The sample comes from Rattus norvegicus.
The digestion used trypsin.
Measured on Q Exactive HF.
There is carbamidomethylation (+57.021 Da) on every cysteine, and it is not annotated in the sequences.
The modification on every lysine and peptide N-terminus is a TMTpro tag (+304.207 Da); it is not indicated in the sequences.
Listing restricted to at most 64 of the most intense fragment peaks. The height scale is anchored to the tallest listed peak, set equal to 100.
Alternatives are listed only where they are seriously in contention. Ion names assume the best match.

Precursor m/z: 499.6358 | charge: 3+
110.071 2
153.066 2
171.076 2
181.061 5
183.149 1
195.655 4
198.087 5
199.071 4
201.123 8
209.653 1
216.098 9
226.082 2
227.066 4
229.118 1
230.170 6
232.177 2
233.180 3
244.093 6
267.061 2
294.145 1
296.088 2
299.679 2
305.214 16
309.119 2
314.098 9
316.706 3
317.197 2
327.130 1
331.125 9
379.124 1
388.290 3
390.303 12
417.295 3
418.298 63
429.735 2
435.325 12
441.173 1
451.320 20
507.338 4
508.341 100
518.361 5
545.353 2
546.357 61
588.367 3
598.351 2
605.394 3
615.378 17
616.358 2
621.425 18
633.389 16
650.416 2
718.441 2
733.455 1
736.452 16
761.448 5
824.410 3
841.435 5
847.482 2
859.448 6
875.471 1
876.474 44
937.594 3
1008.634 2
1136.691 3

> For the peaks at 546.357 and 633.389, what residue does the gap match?
A difference of 87.032 is observed; it matches serine (S), residue mass 87.032.

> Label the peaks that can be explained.
198.087 [internal-QS-H2O]; 201.123 [internal-DL-CO]; 216.098 [internal-QS]; 229.118 [internal-DL]; 244.093 [internal-QD]; 305.214 [cleaved tag]; 331.125 [internal-SQD]; 390.303 [a(1)]; 418.298 [b(1)]; 451.320 [y(1)]; 508.341 [y(2)]; 518.361 [a(2)]; 546.357 [b(2)]; 605.394 [a(3)]; 615.378 [b(3)-H2O]; 616.358 [b(3)-NH3]; 621.425 [y(3)]; 633.389 [b(3)]; 718.441 [y(4)-H2O]; 733.455 [a(4)]; 736.452 [y(4)]; 761.448 [b(4)]; 847.482 [y(5)-NH3]; 859.448 [b(5)-NH3]; 876.474 [b(5)]

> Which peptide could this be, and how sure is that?
LQSQDLGK
Conf.: very high, 99%
Other candidates: none found

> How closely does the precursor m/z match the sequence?
Theoretical m/z = 499.6358, thus error = 0.0 ppm.

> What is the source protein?
Spectrin beta chain, non-erythrocytic 2 (Sptbn2, Q9QWN8), residues 554 to 561.